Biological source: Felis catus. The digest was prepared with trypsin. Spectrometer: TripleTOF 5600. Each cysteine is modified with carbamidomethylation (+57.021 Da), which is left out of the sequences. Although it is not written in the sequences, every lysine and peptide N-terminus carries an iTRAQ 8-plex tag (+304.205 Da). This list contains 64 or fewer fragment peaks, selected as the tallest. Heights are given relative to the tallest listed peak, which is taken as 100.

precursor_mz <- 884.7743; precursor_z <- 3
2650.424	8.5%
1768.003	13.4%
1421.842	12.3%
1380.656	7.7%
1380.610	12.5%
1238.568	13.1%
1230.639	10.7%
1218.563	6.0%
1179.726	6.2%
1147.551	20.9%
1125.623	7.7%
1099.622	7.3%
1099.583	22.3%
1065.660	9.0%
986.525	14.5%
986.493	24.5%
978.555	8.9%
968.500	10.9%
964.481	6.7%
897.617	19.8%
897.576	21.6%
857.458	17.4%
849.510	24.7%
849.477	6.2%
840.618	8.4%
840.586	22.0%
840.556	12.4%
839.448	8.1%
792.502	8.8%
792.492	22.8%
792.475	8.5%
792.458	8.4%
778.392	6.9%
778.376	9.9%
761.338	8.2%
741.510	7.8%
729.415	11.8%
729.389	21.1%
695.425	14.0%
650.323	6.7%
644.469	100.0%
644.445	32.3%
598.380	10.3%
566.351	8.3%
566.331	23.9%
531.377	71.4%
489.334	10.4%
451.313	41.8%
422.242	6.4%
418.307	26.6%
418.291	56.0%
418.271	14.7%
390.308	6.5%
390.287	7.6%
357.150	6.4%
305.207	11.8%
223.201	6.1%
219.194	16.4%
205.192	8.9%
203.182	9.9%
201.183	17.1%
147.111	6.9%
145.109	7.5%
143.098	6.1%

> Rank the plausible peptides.
LATGSDDNCAAFFEGPPFK
P(correct): 99%
Lower-ranked matches: none in contention

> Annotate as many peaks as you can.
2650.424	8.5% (none)
1768.003	13.4% (none)
1421.842	12.3% (none)
1380.656	7.7% (b11)
1380.610	12.5% (none)
1238.568	13.1% (b9)
1230.639	10.7% (none)
1218.563	6.0% (none)
1179.726	6.2% (none)
1147.551	20.9% (none)
1125.623	7.7% (y7)
1099.622	7.3% (none)
1099.583	22.3% (none)
1065.660	9.0% (none)
986.525	14.5% (none)
986.493	24.5% (none)
978.555	8.9% (y6)
968.500	10.9% (none)
964.481	6.7% (b7)
897.617	19.8% (none)
897.576	21.6% (none)
857.458	17.4% (none)
849.510	24.7% (y5)
849.477	6.2% (b6)
840.618	8.4% (none)
840.586	22.0% (none)
840.556	12.4% (none)
839.448	8.1% (none)
792.502	8.8% (none)
792.492	22.8% (y4)
792.475	8.5% (none)
792.458	8.4% (none)
778.392	6.9% (none)
778.376	9.9% (none)
761.338	8.2% (none)
741.510	7.8% (none)
729.415	11.8% (none)
729.389	21.1% (none)
695.425	14.0% (none)
650.323	6.7% (none)
644.469	100.0% (none)
644.445	32.3% (none)
598.380	10.3% (y2)
566.351	8.3% (none)
566.331	23.9% (none)
531.377	71.4% (none)
489.334	10.4% (b2)
451.313	41.8% (y1)
422.242	6.4% (none)
418.307	26.6% (none)
418.291	56.0% (b1)
418.271	14.7% (none)
390.308	6.5% (a1)
390.287	7.6% (none)
357.150	6.4% (none)
305.207	11.8% (none)
223.201	6.1% (none)
219.194	16.4% (none)
205.192	8.9% (none)
203.182	9.9% (none)
201.183	17.1% (none)
147.111	6.9% (none)
145.109	7.5% (none)
143.098	6.1% (none)